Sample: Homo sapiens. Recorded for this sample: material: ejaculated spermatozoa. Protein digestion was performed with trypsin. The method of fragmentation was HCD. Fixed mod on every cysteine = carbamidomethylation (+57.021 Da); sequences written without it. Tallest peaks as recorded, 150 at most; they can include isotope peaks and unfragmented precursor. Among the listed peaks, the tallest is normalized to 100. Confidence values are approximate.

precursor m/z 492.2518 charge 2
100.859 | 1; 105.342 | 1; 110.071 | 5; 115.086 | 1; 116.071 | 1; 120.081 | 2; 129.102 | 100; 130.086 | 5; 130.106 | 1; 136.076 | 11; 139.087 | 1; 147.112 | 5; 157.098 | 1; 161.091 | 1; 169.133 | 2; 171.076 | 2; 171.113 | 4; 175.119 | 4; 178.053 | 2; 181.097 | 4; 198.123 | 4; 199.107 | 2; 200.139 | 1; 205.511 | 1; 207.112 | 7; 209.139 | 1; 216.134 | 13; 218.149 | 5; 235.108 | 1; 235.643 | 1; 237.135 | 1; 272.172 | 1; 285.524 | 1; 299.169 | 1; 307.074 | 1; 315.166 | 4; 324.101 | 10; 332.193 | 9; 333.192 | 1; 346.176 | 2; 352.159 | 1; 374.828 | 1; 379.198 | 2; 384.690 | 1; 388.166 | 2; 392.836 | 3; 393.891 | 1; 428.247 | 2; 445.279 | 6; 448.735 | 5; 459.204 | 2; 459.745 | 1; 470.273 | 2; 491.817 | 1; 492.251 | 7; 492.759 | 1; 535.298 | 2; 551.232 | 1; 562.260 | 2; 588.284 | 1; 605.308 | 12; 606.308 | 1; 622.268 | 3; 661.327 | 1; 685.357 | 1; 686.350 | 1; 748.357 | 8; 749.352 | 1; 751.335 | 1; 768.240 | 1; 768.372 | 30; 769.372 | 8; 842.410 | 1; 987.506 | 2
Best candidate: SKYCINAK - near certain, 99%
Chemical formula: C42H70N12O13S | Theoretical neutral mass: 982.4906 Da | Precursor mass error: -1.6 ppm | Matched intensity: 74% | Bonds covered: 7 of 7 | Protein match: Spermatogenesis-associated protein 6 (SPATA6, Q9NWH7) | Location: 197-204 | Measured neutral mass: 982.489 Da | Order not fixed by the main ion series: none
Matched peaks: 129.102 (y_1-H2O), 768.372 (y_6), 216.134 (b_2), 605.308 (y_5), 136.076 (imm. Y), 324.101 (int(YC)), 332.193 (y_3), 769.372 (y_6 isotope), 492.251 (p^2+), 445.279 (y_4), 130.086 (y_1-NH3), 448.735 (y_7^2+), 218.149 (y_2), 147.112 (y_1), 198.123 (b_2-H2O), 315.166 (y_3-NH3), 379.198 (b_3), 199.107 (b_2-NH3), 388.166 (int(CIN)), 459.204 (int(CINA)), 428.247 (y_4-NH3), 130.106 (y_1-H2O isotope), 200.139 (y_2-H2O), 606.308 (y_5 isotope), 384.690 (y_6^2+), 551.232 (int(YCIN)), 588.284 (y_5-NH3)